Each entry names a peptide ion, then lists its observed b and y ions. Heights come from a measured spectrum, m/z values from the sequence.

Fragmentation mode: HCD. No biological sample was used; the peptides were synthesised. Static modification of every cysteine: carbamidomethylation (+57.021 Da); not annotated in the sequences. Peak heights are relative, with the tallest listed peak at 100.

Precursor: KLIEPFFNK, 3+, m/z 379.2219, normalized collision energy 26
147.113 37 y1
204.616 3 y3(2+)
242.186 7 b2
242.660 3 b4(2+)
261.156 39 y2
326.676 28 y5(2+)
355.270 55 b3
391.198 6 y6(2+)
408.224 100 y3
484.313 60 b4
555.293 51 y4
581.366 31 b5
652.345 33 y5

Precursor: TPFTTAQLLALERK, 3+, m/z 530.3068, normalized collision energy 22
147.113 3 y1
152.111 1 y2(2+)
199.108 33 b2
273.174 2 y4(2+)
303.214 8 y2
308.692 7 y5(2+)
346.176 9 b3
365.235 11 y6(2+)
421.777 4 y7(2+)
432.257 7 y3
447.224 4 b4
485.806 2 y8(2+)
521.324 9 y9(2+)
545.341 18 y4
548.271 2 b5
571.848 30 y10(2+)
616.378 38 y5
619.309 3 b6
622.372 47 y11(2+)
695.906 100 y12(2+)
721.904 3 b13(2+)
729.462 10 y6
744.433 17 y13(2+)
747.367 12 b7
842.546 2 y7
860.451 13 b8
970.604 1 y8
973.535 2 b9
1044.572 2 b10

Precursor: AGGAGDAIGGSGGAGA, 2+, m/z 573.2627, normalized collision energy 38
129.066 30 b2
147.076 100 y2
186.087 36 b3
218.114 13 y3
257.124 19 b4
275.135 5 y4
314.146 14 b5
332.156 8 y5
419.188 4 y6
429.173 21 b6
476.210 3 y7
500.210 23 b7
533.231 11 y8
613.294 12 b8
646.315 4 y9
670.315 2 b9
727.337 3 b10
814.369 1 b11
871.390 1 b12
928.412 6 b13

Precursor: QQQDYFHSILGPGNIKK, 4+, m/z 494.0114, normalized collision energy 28
147.113 27 y1
251.671 4 y4(2+)
257.124 11 b2
275.208 15 y2
328.708 100 y6(2+)
357.219 60 y7(2+)
385.183 1 b3
388.292 10 y3
388.568 20 y11(3+)
413.761 28 y8(2+)
437.591 23 y12(3+)
470.303 2 y9(2+)
474.204 1 b7(2+)
491.945 27 y13(3+)
500.210 14 b4
502.335 17 y4
513.819 16 y10(2+)
517.720 14 b8(2+)
530.288 30 y14(3+)
559.356 69 y5
572.974 7 y15(3+)
574.262 9 b9(2+)
582.348 25 y11(2+)
609.644 7 b16(3+)
630.804 2 b10(2+)
655.883 12 y12(2+)
656.409 57 y6
659.315 10 b11(2+)
713.430 80 y7
737.414 5 y13(2+)
794.928 7 y14(2+)
826.515 24 y8
939.599 2 y9
1026.631 2 y10

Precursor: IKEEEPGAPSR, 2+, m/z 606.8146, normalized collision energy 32
175.119 2 y1
242.186 19 b2
292.661 1 y6(2+)
359.204 11 y3
371.229 13 b3
430.241 2 y4
487.262 4 y5
500.271 3 b4
550.273 64 y10(2+)
584.315 95 y6
629.314 12 b5
713.358 22 y7
842.400 35 y8
854.425 3 b8
971.443 100 y9
1099.538 3 y10